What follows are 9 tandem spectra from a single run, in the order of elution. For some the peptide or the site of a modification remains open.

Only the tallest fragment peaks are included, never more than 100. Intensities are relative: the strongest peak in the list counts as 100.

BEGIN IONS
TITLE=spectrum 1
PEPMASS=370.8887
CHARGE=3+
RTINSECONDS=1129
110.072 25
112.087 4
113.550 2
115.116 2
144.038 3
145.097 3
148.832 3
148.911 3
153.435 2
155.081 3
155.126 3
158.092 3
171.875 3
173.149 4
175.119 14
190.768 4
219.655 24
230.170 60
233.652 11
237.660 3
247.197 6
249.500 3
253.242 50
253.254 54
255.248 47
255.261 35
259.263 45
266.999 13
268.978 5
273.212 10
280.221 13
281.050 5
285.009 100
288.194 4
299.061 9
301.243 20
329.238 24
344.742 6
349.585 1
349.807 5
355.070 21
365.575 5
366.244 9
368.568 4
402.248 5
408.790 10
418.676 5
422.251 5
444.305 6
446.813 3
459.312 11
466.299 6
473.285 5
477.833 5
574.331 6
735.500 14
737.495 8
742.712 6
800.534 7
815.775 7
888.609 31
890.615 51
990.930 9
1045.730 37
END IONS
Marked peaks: 110.07 immonium H | 112.09 immonium R-NH3 | 158.09 y1-NH3 | 175.12 y1 | 230.17 intact tag | 233.65 b2++ | 301.24 a1 | 329.24 b1 | 402.25 y3 | 466.30 b2 | 473.29 y4 | 574.33 y5
Best candidate: [+229.1629]-VHATALNR
Reliability: 60%
Neutral mass: 1109.644 Da

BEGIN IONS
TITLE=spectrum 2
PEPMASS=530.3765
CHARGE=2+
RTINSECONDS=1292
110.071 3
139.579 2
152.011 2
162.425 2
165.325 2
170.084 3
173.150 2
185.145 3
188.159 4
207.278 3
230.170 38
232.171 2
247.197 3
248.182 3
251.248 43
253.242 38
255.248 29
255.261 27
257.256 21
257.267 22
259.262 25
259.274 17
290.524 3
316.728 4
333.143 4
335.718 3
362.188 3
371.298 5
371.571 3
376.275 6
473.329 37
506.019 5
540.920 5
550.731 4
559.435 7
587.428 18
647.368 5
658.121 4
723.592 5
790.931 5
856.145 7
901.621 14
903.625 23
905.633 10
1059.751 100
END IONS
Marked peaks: -
Best candidate: unassigned
Neutral mass: 1058.738 Da

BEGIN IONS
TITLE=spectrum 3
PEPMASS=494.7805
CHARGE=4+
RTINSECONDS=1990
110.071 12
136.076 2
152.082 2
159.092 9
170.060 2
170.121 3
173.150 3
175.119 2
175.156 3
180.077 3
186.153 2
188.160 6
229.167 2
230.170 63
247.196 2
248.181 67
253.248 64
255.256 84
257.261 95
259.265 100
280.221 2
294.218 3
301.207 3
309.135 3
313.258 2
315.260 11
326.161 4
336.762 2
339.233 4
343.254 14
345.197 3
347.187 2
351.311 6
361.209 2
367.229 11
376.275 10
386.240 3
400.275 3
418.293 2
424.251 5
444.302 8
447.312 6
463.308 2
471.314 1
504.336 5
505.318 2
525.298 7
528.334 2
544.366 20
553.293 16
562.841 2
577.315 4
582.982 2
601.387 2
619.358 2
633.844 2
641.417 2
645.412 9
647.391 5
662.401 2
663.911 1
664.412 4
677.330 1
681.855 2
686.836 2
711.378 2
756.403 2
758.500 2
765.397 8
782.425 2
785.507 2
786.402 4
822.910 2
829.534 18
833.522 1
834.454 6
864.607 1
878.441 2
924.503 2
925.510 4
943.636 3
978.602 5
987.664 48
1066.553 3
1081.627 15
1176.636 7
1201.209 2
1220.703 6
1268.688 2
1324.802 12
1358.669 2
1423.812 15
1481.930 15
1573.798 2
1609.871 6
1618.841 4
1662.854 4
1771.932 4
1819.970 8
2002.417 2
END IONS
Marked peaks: -
Best candidate: no confident match
Neutral mass: 1975.093 Da

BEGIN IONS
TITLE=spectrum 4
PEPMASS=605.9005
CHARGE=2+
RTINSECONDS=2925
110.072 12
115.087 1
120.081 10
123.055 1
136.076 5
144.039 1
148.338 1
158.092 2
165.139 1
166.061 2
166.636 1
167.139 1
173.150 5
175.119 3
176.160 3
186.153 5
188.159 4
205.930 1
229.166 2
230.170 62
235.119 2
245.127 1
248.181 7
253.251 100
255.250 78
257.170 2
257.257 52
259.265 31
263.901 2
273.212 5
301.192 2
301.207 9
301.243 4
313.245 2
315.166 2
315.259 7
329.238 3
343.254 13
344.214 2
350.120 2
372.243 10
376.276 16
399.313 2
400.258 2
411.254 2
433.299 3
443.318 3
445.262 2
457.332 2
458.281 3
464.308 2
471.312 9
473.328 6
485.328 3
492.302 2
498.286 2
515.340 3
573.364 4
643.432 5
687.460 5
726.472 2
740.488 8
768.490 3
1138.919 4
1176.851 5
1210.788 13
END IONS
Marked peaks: 230.17 intact tag | 315.26 a1 | 343.25 b1 | 376.28 y1 | 433.30 y2 | 443.32 a2 | 471.31 b2 | 643.43 y4 | 740.49 y5 | 1210.79 precursor
Best candidate: [+229.1629]-LQPPLGK[+229.1629]
Reliability: 50%
Neutral mass: 1209.786 Da

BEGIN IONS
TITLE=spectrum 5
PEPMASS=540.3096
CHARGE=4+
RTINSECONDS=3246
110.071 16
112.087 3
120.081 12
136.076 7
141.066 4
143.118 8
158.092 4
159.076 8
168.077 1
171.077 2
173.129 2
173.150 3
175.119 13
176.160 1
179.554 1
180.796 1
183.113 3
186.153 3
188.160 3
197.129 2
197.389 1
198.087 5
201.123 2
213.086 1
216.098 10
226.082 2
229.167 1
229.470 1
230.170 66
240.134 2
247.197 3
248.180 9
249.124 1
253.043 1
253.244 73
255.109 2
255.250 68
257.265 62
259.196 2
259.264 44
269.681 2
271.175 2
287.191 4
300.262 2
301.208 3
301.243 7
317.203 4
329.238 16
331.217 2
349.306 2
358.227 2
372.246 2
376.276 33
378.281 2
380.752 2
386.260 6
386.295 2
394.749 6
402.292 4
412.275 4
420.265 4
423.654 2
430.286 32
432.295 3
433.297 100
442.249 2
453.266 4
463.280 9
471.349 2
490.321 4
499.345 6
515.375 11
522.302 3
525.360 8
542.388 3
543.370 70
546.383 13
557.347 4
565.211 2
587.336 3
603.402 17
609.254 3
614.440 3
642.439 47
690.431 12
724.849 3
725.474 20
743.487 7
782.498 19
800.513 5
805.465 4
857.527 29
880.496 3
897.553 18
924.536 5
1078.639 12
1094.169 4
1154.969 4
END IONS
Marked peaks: -
Best candidate: no reliable match
Neutral mass: 2157.209 Da
A peptide near this m/z would explain some peaks: [+229.1629]-VTIVTGGASGIGK[+229.1629], charge 3, m/z 540.01; its peaks: 376.28 y1 | 430.29 b2 | 433.30 y2 | 543.37 b3 | 546.38 y3 | 603.40 y4 | 642.44 b4 | 690.43 y5 | 743.49 b5 | 800.51 b6 | 857.53 b7

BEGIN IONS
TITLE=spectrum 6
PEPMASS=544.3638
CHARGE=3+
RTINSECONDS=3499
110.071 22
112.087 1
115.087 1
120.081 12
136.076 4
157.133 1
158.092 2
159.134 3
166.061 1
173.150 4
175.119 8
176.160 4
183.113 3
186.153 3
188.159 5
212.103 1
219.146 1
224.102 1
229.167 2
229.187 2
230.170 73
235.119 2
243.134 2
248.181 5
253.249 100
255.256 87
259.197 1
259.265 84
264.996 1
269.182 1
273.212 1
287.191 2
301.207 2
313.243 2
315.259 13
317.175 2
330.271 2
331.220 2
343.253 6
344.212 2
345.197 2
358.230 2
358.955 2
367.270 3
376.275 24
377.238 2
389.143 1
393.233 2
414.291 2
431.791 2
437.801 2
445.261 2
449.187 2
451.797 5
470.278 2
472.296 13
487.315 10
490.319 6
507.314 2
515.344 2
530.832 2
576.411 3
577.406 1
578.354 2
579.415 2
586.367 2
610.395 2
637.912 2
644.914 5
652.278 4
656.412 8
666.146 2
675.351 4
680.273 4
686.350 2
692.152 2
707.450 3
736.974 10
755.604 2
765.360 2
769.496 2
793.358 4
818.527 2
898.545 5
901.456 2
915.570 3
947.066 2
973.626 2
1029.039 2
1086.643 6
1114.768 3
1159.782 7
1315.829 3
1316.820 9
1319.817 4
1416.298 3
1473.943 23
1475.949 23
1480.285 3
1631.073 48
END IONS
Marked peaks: 230.17 intact tag | 315.26 a1 | 343.25 b1 | 367.27 y2++ | 376.28 y1 | 431.79 y3++ | 472.30 b2 | 515.34 a3 | 644.91 y7++ | 656.41 b4 | 769.50 b5 | 898.55 b6 | 1159.78 y6 | 1631.07 precursor
Best candidate: [+229.1629]-IEALLEK[+229.1629]K[+229.1629]
Reliability: 80%
Neutral mass: 1630.070 Da

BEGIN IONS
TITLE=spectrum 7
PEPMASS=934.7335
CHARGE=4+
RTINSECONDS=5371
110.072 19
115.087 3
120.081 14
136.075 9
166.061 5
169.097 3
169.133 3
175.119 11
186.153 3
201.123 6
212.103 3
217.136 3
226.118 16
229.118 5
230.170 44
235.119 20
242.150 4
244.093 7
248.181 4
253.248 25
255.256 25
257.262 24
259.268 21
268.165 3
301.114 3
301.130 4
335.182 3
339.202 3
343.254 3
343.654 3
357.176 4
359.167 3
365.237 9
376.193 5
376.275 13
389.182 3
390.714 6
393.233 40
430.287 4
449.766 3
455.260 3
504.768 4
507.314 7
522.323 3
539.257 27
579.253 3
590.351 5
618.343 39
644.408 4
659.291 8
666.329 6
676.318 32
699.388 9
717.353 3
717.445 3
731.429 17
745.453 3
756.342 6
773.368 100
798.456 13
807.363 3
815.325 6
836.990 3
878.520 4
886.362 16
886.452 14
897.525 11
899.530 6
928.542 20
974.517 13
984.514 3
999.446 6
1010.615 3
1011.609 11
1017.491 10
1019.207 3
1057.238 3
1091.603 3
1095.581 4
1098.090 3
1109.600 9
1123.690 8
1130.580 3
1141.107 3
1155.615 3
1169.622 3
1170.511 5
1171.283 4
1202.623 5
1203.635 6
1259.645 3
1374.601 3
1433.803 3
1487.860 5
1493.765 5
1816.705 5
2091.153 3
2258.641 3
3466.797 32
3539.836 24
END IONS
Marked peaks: 120.08 immonium F | 136.08 immonium Y | 230.17 intact tag | 376.28 y1 | 666.33 b4 | 717.45 y4 | 815.33 b5 | 886.36 b6 | 928.54 y6 | 999.45 b7 | 1091.60 y7 | 1170.51 b9 | 1374.60 b11 | 1433.80 y11
Best candidate: [+229.1629]-GSYEC[+45.9877]AIGNFGVPQYGGTLIGSVVYPNVNQK[+229.1629]
Reliability: 90%
From protein: Vacuolar-sorting receptor 1 (KIW84_033920, A0A9D4Y2M1); Protein positions: 40-70; Neutral mass: 3734.905 Da

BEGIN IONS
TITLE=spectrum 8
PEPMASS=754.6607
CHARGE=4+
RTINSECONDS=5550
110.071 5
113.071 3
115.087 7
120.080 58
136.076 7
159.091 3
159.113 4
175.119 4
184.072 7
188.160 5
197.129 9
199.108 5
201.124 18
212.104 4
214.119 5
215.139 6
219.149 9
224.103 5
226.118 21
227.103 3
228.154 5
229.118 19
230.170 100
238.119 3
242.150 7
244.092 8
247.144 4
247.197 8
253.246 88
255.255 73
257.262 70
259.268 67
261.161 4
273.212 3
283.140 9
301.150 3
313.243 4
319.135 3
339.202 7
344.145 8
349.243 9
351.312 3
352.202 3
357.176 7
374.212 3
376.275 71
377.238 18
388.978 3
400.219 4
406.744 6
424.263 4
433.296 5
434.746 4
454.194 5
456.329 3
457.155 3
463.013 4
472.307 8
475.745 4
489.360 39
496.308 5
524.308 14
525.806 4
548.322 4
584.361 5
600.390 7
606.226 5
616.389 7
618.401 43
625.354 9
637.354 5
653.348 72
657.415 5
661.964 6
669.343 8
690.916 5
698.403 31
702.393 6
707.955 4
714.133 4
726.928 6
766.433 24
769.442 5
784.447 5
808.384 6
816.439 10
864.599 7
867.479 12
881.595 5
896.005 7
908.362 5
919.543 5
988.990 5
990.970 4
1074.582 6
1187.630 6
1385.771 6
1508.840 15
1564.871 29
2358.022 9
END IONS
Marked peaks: -
Best candidate: not identified
Neutral mass: 3014.614 Da

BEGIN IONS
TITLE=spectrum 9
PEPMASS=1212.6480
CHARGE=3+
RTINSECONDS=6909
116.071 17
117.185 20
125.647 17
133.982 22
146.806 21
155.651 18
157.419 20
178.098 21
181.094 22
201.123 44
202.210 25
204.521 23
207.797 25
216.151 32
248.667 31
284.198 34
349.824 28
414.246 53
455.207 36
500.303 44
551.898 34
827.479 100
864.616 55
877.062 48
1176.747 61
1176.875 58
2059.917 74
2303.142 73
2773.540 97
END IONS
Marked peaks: -
Best candidate: unknown
Neutral mass: 3634.922 Da

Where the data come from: organism=Lathyrus oleraceus subsp. oleraceus. Experimental condition: material: seed protein isolate. The peptides result from digestion with trypsin. Mass spectrometer used: Q Exactive.